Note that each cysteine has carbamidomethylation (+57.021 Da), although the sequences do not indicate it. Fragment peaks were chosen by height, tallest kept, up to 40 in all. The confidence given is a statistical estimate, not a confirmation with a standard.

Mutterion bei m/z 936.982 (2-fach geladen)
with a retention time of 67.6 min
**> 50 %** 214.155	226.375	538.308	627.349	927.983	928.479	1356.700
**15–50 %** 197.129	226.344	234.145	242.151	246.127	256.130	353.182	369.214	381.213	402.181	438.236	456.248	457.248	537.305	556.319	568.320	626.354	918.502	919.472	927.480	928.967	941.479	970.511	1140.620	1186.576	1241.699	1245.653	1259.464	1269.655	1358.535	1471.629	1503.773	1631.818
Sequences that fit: {"QIGAFSEGINNLTHMLK": 0.90}
Molecular formula: C82H133N23O25S; Share of listed intensity explained: 35%; Organism: Homo sapiens; Precursor neutral mass: 1871.949 Da; Stretches of unproven order: Q1-I2, G3-A4, G8-I9, N10-K17
Peak assignments: [(214.16, "a2"), (242.15, "b2"), (353.18, "b4-NH3"), (927.98, "prec-H2O++"), (928.48, "prec-NH3++"), (970.51, "y8"), (1140.62, "y10"), (1269.66, "y11"), (1356.70, "y12"), (1503.77, "y13"), (1631.82, "y15")]

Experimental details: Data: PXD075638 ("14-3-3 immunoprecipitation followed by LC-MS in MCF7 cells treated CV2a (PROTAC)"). Material from Homo sapiens was analysed. The study tests whether a molecular glue-based PROTAC (CV2a), linking a 14-3-3/ERα stabilizer to a VHL ligand, stabilizes the 14-3-3/ERα complex in cells. MCF7 cells were treated with vehicle (DMSO) or 10 µM CV2a for 6 or 24 h, and endogenous 14-3-3 was immunoprecipitated and its interactors were profiled by label-free LC-MS/MS. Experimental condition: strain: MCF7; material: cells; extract: pan-14-3-3 immunoprecipitation. The enzyme used for digestion was trypsin. Instrument: Orbitrap Exploris 480, HCD.